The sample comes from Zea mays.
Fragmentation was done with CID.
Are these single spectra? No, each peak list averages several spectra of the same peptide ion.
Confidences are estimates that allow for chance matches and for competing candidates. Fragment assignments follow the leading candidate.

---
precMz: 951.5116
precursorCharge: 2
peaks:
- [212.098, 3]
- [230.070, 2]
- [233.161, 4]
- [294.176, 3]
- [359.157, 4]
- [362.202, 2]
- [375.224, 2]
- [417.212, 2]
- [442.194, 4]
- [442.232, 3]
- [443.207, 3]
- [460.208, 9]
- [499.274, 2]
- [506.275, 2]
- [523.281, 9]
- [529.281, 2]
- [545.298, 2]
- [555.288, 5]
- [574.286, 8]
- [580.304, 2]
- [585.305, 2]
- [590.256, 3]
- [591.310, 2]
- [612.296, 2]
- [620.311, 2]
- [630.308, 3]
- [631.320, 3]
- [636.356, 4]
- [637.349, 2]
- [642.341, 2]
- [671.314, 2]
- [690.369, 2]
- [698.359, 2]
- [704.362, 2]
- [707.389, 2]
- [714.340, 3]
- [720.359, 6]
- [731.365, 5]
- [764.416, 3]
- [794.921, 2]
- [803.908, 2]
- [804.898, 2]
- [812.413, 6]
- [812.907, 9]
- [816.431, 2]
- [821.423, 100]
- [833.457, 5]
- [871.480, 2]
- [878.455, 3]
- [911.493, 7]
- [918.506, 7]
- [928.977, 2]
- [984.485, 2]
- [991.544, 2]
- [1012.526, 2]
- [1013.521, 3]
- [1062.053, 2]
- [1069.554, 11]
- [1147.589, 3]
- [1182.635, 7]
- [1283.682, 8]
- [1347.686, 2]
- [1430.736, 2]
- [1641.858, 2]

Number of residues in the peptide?
The peptide is 17 residues long.

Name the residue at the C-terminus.
Lysine [K].

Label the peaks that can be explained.
y15²⁺ 821.423
y10 1069.554
y15-NH3²⁺ 812.907
internal-PNFT 460.208
y4 523.281
y12 1283.682
y8 911.493
y11 1182.635
b6 720.359
y15-H2O²⁺ 812.413
b7 833.457
a2 233.161
y5 636.356
internal-PN 212.098
internal-PNFTLG 630.308
y2 294.176
y7 764.416
y6 707.389
y15 1641.858
internal-FTL 362.202
y13 1430.736
b7-NH3 816.431
y6-NH3 690.369
y12²⁺ 642.341
y5 isotope 637.349
y9 1012.526

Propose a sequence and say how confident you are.
1) FIPNFTLGTFGAITQFK [0.99]